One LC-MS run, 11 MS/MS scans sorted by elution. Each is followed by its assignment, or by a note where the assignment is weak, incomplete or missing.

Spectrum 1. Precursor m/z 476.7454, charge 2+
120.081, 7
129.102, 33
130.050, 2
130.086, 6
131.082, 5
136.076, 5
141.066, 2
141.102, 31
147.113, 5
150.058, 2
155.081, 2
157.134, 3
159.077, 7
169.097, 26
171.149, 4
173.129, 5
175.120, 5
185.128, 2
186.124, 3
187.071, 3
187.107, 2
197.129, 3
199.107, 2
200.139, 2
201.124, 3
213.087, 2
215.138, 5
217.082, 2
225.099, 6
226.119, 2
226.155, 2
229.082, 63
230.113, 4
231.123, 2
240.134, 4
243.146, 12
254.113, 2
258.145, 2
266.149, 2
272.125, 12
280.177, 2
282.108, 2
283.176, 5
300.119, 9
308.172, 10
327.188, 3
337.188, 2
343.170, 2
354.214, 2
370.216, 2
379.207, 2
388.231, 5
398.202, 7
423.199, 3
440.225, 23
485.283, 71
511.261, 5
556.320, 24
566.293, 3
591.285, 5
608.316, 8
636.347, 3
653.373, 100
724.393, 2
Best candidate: unidentified

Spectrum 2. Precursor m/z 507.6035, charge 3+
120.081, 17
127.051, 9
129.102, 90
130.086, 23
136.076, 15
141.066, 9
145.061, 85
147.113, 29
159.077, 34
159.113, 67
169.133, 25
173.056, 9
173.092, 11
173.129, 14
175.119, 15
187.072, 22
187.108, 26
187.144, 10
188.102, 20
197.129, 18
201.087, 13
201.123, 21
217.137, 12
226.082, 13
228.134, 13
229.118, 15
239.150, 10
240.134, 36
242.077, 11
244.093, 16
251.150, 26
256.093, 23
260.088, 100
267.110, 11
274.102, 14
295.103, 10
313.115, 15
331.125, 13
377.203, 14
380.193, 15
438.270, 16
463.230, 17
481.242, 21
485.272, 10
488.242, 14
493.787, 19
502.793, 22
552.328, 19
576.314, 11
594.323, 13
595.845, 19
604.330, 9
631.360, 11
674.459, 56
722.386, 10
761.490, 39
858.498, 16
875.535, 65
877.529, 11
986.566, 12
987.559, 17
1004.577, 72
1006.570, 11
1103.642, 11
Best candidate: SGEDKKEEKPVFK
Probability correct: 45%
Alternative assignments: none close
Fragment assignments: 147.113 (y1); 197.129 (y3++); 1004.577 (y8); 502.793 (y8++); 145.061 (b2); 274.102 (b3); 129.102 (y1-H2O); 130.086 (y1-NH3); 986.566 (y8-H2O); 987.559 (y8-NH3); 493.787 (y8-H2O++); 127.051 (b2-H2O); 256.093 (b3-H2O); 120.081 (imm F)

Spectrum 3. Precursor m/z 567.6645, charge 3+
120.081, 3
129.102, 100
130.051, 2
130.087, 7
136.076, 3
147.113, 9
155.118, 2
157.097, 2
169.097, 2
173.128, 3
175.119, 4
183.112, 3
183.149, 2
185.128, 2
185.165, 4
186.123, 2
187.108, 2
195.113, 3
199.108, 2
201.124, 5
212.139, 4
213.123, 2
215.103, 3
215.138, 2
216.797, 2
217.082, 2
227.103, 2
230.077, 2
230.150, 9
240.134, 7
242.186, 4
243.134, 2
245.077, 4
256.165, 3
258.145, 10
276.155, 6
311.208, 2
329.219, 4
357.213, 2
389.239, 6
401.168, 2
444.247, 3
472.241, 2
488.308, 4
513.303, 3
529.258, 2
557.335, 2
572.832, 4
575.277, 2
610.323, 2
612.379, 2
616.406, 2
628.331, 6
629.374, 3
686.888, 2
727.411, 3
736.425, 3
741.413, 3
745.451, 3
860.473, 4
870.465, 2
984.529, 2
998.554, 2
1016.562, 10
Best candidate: KTVLDAVHMLGLLYK
Probability correct: 50%
Alternative assignments: none close
Fragment assignments: 147.113 (y1); 572.832 (y10++); 686.888 (y12++); 736.425 (y13++); 230.150 (b2); 329.219 (b3); 557.335 (b5); 129.102 (y1-H2O); 130.087 (y1-NH3); 727.411 (y13-H2O++); 212.139 (b2-H2O); 213.123 (b2-NH3); 311.208 (b3-H2O); 136.076 (imm Y)

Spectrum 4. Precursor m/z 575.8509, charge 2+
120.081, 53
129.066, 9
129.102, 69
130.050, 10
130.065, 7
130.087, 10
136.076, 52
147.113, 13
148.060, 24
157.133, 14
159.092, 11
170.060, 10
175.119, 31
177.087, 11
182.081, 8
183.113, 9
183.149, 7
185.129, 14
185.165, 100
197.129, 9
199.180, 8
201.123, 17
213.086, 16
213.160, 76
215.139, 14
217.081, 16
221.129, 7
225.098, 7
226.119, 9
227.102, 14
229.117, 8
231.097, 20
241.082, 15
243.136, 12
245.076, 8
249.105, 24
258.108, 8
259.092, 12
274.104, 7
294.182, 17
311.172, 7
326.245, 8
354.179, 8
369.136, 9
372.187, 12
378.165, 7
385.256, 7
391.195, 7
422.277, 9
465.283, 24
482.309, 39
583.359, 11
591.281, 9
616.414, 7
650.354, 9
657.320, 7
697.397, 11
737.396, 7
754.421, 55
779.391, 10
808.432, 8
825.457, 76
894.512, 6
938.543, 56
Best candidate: no confident match

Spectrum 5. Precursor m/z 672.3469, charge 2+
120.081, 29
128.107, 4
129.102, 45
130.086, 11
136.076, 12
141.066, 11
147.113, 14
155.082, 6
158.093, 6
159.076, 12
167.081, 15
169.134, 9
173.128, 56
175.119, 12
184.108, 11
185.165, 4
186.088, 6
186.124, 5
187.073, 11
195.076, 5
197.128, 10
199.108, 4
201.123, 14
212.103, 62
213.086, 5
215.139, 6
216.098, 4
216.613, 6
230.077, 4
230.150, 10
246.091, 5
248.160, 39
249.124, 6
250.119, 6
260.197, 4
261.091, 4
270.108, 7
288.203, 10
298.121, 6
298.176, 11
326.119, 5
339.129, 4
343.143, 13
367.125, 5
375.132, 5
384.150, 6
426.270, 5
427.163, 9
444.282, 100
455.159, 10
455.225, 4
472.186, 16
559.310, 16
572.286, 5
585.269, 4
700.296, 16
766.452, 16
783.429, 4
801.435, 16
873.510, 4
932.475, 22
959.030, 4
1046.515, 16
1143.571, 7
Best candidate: TVPNMEIDPVTK
Probability correct: 99%
Alternative assignments: none close
Elemental formula: C58H98N14O20S
Precursor mass error: -0.7 ppm
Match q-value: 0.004
Fragment assignments: 147.113 (y1); 248.160 (y2); 444.282 (y4); 559.310 (y5); 801.435 (y7); 932.475 (y8); 1046.515 (y9); 1143.571 (y10); 572.286 (y10++); 201.123 (b2); 298.176 (b3); 129.102 (y1-H2O); 130.086 (y1-NH3); 230.150 (y2-H2O); 426.270 (y4-H2O); 783.429 (y7-H2O); 173.128 (a2); 169.134 (VP-CO internal); 184.108 (PN-CO internal); 197.128 (VP internal); 212.103 (PN internal); 213.086 (DP internal); 246.091 (NM internal); 261.091 (ME internal); 343.143 (PNM internal); 375.132 (NME internal); 472.186 (PNME internal); 585.269 (PNMEI internal); 700.296 (PNMEID internal)

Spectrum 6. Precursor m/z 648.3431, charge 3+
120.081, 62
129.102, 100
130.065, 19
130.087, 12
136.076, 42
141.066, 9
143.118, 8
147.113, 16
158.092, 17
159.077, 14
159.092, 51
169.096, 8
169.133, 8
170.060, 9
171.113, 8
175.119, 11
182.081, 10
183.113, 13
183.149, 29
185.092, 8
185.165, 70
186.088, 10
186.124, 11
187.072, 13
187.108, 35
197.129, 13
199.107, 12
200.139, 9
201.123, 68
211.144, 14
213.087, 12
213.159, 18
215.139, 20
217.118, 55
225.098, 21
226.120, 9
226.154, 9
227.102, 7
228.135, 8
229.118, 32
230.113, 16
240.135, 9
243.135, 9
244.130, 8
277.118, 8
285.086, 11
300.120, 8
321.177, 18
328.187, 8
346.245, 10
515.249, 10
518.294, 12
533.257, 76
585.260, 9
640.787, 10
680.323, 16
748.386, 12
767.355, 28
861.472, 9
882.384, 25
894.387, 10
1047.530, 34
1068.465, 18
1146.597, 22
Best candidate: LVDANGNIVGELTEGDAKK
Probability correct: 98%
Alternative assignments: none close
Elemental formula: C82H139N23O31
Precursor mass error: +3.5 ppm
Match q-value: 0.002
Fragment assignments: 147.113 (y1); 346.245 (y3); 518.294 (y5); 748.386 (y7); 861.472 (y8); 1047.530 (y10); 1146.597 (y11); 213.159 (b2); 328.187 (b3); 129.102 (y1-H2O); 130.087 (y1-NH3); 185.165 (a2)

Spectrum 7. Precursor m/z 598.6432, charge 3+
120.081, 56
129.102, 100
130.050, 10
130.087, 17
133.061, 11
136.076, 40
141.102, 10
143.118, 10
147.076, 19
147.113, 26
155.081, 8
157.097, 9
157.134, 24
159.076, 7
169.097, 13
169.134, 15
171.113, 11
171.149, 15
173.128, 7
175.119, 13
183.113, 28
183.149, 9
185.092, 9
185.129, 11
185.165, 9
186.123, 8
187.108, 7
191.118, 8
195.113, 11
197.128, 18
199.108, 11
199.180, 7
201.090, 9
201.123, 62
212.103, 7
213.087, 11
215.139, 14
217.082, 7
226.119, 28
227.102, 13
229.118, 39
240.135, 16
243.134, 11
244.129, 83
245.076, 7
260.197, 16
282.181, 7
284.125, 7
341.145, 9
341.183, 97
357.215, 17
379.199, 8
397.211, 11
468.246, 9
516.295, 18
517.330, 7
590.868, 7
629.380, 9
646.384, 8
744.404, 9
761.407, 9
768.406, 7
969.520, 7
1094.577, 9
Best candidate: LDIDDKGYLDEGTVIK
Probability correct: 90%
Alternative assignments: none close
Elemental formula: C79H128N18O29
Precursor mass error: -0.9 ppm
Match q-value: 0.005
Fragment assignments: 147.113 (y1); 260.197 (y2); 517.330 (y5); 646.384 (y6); 761.407 (y7); 1094.577 (y10); 229.118 (b2); 129.102 (y1-H2O); 130.087 (y1-NH3); 201.123 (a2); 136.076 (imm Y)

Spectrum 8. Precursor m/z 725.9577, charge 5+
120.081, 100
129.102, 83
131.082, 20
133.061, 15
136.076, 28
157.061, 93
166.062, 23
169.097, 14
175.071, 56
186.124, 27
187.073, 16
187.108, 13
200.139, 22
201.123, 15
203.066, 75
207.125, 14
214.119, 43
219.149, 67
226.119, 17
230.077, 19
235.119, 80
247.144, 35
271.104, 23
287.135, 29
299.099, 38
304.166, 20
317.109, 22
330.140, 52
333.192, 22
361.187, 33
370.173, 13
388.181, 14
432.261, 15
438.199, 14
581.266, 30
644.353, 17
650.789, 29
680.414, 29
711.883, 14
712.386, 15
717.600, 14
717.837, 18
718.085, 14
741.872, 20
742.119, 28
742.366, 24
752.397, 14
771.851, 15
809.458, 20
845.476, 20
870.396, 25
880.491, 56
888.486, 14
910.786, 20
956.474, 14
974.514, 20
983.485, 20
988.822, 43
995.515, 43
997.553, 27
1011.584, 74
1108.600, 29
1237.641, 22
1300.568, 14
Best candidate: not identified

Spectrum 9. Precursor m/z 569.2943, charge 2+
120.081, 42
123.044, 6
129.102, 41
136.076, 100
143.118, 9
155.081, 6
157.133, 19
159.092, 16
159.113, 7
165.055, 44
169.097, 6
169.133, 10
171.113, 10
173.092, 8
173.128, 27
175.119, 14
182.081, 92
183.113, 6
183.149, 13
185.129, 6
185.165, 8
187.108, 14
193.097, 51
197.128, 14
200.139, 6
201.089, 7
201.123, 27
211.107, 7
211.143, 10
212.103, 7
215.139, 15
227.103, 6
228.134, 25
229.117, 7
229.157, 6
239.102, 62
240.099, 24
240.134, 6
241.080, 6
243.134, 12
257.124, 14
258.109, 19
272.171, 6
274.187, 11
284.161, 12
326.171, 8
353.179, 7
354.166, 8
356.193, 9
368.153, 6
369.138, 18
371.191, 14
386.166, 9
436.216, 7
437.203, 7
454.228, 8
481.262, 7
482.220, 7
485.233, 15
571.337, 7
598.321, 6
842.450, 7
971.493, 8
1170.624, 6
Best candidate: VQQELTSLGY
Probability correct: 90%
Alternative assignments: none close
Elemental formula: C50H80N12O18
Precursor mass error: +2.4 ppm
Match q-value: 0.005
Fragment assignments: 182.081 (y1); 239.102 (y2); 228.134 (b2); 356.193 (b3); 485.233 (b4); 598.321 (b5); 211.107 (b2-NH3); 200.139 (a2); 353.179 (QEL-H2O internal); 371.191 (QEL internal); 386.166 (QQE internal); 136.076 (imm Y)

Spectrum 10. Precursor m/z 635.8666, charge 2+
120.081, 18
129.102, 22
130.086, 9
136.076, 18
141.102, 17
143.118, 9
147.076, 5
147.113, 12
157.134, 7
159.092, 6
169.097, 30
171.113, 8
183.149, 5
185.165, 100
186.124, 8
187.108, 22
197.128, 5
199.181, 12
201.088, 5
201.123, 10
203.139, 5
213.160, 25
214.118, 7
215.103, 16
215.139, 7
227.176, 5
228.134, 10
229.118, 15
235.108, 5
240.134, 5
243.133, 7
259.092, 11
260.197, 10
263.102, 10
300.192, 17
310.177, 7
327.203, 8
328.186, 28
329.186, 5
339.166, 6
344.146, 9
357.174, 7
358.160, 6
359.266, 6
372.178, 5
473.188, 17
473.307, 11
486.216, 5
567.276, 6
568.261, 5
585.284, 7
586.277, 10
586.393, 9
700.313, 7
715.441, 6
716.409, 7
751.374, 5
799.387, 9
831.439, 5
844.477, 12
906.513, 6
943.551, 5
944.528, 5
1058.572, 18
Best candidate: LVDVEELNVLK
Probability correct: 99%
Alternative assignments: none close
Elemental formula: C57H99N13O19
Precursor mass error: +0.5 ppm
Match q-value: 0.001
Fragment assignments: 147.113 (y1); 260.197 (y2); 359.266 (y3); 473.307 (y4); 586.393 (y5); 715.441 (y6); 844.477 (y7); 943.551 (y8); 1058.572 (y9); 213.160 (b2); 328.186 (b3); 129.102 (y1-H2O); 130.086 (y1-NH3); 310.177 (b3-H2O); 185.165 (a2); 300.192 (a3); 327.203 (LNV internal); 339.166 (ELN-H2O internal); 344.146 (DVE internal); 357.174 (ELN internal); 358.160 (VEE internal); 372.178 (EEL internal); 473.188 (DVEE internal); 486.216 (EELN internal)

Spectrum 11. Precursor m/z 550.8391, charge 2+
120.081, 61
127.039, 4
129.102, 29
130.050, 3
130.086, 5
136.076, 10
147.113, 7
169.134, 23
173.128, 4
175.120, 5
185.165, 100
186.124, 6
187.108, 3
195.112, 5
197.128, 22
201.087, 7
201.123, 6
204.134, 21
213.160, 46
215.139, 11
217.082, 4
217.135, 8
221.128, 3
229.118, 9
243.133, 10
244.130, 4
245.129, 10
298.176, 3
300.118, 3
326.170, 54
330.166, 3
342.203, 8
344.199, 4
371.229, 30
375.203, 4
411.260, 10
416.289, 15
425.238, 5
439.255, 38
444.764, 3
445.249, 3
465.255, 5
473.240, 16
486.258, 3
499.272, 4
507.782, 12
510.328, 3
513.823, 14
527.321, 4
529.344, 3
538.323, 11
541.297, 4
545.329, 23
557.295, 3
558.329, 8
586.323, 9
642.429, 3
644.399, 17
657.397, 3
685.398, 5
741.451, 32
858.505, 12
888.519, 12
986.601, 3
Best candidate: none found

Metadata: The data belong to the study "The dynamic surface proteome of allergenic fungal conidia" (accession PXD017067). The study profiles surface-exposed and secreted proteins of allergenic fungal conidia by trypsin shaving, comparing the Aspergillus fumigatus surface proteome across growth temperatures and germination stages, and extends the comparison to Alternaria alternata, Penicillium rubens and Cladosporium herbarum. Sample conditions: organism: Alternaria alternata; material: resting conidia. Digestion enzyme: trypsin. Data acquired on Q Exactive.